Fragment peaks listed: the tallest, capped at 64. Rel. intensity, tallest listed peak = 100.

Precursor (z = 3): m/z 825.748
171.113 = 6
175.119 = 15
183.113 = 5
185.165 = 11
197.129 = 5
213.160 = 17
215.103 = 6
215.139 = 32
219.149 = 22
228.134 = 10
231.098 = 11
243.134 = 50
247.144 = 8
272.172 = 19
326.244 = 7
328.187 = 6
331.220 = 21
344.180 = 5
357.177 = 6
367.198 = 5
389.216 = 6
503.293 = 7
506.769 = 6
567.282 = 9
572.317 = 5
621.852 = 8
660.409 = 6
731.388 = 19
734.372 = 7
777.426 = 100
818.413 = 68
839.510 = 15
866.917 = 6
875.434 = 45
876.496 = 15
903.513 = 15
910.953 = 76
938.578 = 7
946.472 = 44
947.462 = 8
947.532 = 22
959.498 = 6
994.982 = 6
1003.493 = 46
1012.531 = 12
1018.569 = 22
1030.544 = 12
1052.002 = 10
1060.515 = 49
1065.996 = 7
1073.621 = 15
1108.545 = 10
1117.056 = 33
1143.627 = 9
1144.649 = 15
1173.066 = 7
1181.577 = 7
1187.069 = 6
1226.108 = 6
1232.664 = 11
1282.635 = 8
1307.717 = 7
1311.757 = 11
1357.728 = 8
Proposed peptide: LELNNAANPAFNLFWAGWDRR
Match confidence: 99%
Modifications: none
Calculated mass: 2474.2244 Da
Cleavages seen: 11 of 20
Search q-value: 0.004
Taxon: Achromobacter lyticus
Fragment annotation: y15++ = 910.953; y13++ = 818.413; b2 = 243.134; y18++ = 1060.515; y17++ = 1003.493; y14++ = 875.434; y7 = 946.472; y19++ = 1117.056; a2 = 215.139; y2 = 331.220; y1 = 175.119; y19-NH3++ = 1108.545; internal LN = 228.134; y18-NH3++ = 1052.002; b5-NH3 = 567.282; y20-NH3++ = 1173.066; y11++ = 734.372; y20++ = 1181.577; y17-NH3++ = 994.982; y14-NH3++ = 866.917; internal ELN = 357.177

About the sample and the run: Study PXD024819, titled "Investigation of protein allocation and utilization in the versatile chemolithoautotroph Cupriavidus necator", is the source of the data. The sample was sourced from Cupriavidus necator H16. The sample: strain: H16 (DSM 428); genome: GCA_000009285.2; material: whole cells; setting: chemostat steady state; medium: minimal medium, ammonium limitation (fructose carbon source); dilution rate: 0.25 per hour. The proteins were cleaved with trypsin. These are HCD spectra acquired on Q Exactive HF.